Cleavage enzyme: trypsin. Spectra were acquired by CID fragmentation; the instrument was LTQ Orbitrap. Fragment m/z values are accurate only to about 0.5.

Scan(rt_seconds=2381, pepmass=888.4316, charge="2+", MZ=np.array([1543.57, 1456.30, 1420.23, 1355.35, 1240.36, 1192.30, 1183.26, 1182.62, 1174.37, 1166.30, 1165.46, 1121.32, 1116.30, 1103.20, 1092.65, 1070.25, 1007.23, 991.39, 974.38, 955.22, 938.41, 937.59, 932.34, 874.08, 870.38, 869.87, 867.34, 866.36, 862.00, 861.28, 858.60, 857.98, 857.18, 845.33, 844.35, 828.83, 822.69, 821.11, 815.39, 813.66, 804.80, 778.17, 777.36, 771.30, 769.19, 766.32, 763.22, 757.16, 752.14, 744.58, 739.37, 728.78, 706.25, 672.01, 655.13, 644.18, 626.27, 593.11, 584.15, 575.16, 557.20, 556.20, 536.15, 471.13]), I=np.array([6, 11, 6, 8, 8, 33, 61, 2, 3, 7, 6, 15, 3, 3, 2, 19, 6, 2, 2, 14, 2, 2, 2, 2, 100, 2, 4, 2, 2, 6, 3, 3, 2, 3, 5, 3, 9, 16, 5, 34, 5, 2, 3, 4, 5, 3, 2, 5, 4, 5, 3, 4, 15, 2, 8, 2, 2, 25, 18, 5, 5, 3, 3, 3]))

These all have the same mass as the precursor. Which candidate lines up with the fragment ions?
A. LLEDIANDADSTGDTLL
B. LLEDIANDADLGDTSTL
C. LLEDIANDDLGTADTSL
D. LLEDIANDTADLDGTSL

Option B, LLEDIANDADLGDTSTL.

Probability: 99%
Explained peaks: {"b4": 471.13, "y5": 536.15, "a5": 556.20, "b5": 584.15, "y6": 593.11, "b6": 655.13, "y7": 706.25, "b7-NH3": 752.14, "b7": 769.19, "y8": 821.11, "b9": 955.22, "y10": 1007.23, "b10": 1070.25, "y11-H2O": 1103.20, "y11": 1121.32, "b11-H2O": 1165.46, "b11-NH3": 1166.30, "y12-H2O": 1174.37, "b11": 1183.26, "y12": 1192.30, "b12": 1240.36, "b13": 1355.35, "b14": 1456.30, "b15": 1543.57}